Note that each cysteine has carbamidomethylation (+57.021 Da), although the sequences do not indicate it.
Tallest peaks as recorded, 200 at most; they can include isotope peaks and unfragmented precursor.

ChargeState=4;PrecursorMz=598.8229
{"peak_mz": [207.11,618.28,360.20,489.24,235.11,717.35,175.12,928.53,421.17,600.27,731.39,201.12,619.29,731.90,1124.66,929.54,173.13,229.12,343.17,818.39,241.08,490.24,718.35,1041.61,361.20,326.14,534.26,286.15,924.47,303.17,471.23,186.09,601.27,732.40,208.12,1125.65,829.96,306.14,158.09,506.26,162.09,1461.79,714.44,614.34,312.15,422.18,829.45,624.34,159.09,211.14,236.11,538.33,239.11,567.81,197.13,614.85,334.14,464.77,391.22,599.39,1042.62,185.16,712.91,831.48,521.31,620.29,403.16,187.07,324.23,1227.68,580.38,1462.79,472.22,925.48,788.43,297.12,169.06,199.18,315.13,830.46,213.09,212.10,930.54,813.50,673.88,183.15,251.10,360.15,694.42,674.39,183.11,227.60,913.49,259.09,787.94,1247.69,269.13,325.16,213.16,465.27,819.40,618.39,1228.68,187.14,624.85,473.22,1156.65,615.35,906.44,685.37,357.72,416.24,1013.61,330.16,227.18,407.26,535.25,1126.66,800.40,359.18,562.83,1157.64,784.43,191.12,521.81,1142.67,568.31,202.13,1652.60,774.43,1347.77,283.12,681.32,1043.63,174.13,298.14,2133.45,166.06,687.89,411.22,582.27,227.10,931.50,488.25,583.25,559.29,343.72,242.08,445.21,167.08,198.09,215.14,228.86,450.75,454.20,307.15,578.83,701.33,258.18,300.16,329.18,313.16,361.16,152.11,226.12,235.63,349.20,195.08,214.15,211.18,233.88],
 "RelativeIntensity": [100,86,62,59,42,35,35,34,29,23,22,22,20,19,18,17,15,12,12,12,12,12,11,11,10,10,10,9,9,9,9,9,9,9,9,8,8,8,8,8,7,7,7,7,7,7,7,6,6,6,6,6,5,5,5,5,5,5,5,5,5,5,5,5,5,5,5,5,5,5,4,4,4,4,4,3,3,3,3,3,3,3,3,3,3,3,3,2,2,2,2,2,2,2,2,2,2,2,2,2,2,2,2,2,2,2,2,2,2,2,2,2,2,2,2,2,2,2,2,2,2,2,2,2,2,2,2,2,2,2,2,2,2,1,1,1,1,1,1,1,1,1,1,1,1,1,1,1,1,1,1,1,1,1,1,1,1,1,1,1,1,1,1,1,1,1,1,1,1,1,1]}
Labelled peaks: [(175.12, "y1"), (360.20, "y3"), (489.24, "y4"), (618.28, "y5"), (717.35, "y6"), (359.18, "y6++"), (818.39, "y7"), (235.11, "b2"), (306.14, "b3"), (421.17, "b4"), (534.26, "b5"), (924.47, "b8"), (567.81, "b10++"), (1247.69, "b11"), (624.34, "b11++"), (673.88, "b12++"), (1461.79, "b13"), (731.39, "b13++"), (787.94, "b14++"), (158.09, "y1-NH3"), (286.15, "y2-NH3"), (343.17, "y3-NH3"), (471.23, "y4-H2O"), (800.40, "y7-H2O"), (403.16, "b4-H2O"), (559.29, "b10-NH3++"), (829.45, "b15-H2O++"), (207.11, "a2"), (506.26, "a5"), (173.13, "internal-TV-CO"), (183.11, "internal-TV-H2O"), (183.15, "internal-LP-CO"), (185.16, "internal-LV-CO"), (186.09, "internal-GQ"), (187.07, "internal-AD"), (187.14, "internal-LT-CO"), (197.13, "internal-LT-H2O"), (199.18, "internal-LL-CO"), (201.12, "internal-TV"), (211.14, "internal-LP"), (213.16, "internal-LV"), (215.14, "internal-LT"), (227.18, "internal-LL"), (229.12, "internal-DL"), (241.08, "internal-EE-H2O"), (259.09, "internal-EE"), (297.12, "internal-EGQ-H2O"), (300.16, "internal-ADL"), (312.15, "internal-DLT-H2O"), (315.13, "internal-EGQ"), (324.23, "internal-PLL"), (330.16, "internal-DLT"), (334.14, "internal-FAD"), (391.22, "internal-PHR"), (538.33, "internal-PLLVD"), (714.44, "internal-PHRPLL"), (174.13, "internal-TV-CO isotope"), (202.13, "internal-TV isotope"), (208.12, "a2 isotope"), (236.11, "b2 isotope"), (242.08, "internal-EE-H2O isotope"), (307.15, "b3 isotope"), (313.16, "internal-DLT-H2O isotope"), (361.20, "y3 isotope"), (422.18, "b4 isotope"), (490.24, "y4 isotope"), (568.31, "b10++ isotope"), (619.29, "y5 isotope"), (620.29, "y5 2nd isotope"), (624.85, "b11++ isotope"), (674.39, "b12++ isotope"), (718.35, "y6 isotope"), (731.90, "b13++ isotope"), (732.40, "b13++ 2nd isotope"), (788.43, "b14++ isotope"), (819.40, "y7 isotope"), (829.96, "b15-H2O++ isotope"), (830.46, "b15-H2O++ 2nd isotope"), (925.48, "b8 isotope"), (1462.79, "b13 isotope")]
Sequences that fit: {"SFADLPHRPLLVDLTVEEGQR": "99%"}
Mods: none | Share of listed intensity explained: 73% | Source protein: Misshapen-like kinase 1 (Mink1, Q9JM52) | Location: 1132-1152 | Protein's organism: Mus musculus | Measured neutral mass: 2391.262 Da

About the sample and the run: Derived from Mus musculus. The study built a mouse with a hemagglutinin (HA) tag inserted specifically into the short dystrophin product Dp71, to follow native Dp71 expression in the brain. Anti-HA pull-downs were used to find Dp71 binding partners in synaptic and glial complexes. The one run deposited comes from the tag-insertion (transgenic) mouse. The peptides result from digestion with trypsin. Recorded with HCD fragmentation (instrument: Q Exactive).